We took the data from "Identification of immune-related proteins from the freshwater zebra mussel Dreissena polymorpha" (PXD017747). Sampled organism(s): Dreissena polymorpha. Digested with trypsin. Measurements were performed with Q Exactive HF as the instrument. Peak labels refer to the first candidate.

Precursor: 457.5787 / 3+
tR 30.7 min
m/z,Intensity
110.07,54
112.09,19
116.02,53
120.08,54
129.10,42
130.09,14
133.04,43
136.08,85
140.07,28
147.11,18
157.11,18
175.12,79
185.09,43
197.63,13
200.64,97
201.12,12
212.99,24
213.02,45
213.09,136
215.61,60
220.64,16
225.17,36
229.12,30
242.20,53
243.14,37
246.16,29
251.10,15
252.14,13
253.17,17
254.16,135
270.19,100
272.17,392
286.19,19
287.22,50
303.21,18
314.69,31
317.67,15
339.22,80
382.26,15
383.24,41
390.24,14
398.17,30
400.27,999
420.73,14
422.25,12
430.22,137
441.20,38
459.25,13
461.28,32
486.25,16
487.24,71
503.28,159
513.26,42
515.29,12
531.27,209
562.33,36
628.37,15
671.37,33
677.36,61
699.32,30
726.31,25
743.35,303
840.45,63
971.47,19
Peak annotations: 147.11 -> y1 +K; 303.21 -> y2 +R; 400.27 -> y3 +P; 200.64 -> y3^2; 515.29 -> y4 +D; 628.37 -> y5 +I; 314.69 -> y5^2; 840.45 -> y7 +PD; 420.73 -> y7^2; 270.19 -> b2 +RI; 430.22 -> b3 +C(cam); 215.61 -> b3^2; 531.27 -> b4 +T; 743.35 -> b6 +PD; 971.47 -> b8 +ID; 129.10 -> y1-18; 130.09 -> y1-17; 286.19 -> y2-17; 382.26 -> y3-18; 383.24 -> y3-17; 253.17 -> b2-17; 513.26 -> b4-18; 242.20 -> a2; 503.28 -> a4; 185.09 -> PD-28 internal; 213.09 -> PD internal; 229.12 -> DI internal; 254.16 -> PR internal; 441.20 -> PDID internal; 112.09 -> immonium R-17; 133.04 -> immonium C(cam)
Match: RIC(cam)TPDIDPRK (confident)
PTMs: carbamidomethylation on C3 | Chemical formula: C57H99N19O18S | Monoisotopic mass: 1369.7136 Da | Share of listed intensity explained: 66% | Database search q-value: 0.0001 | Observed mass: 1369.714 Da
Likely also present: QTADYLDTASKR [z=3] - 175.12 -> y1; 390.24 -> y3; 461.28 -> y4; 562.33 -> y5; 677.36 -> y6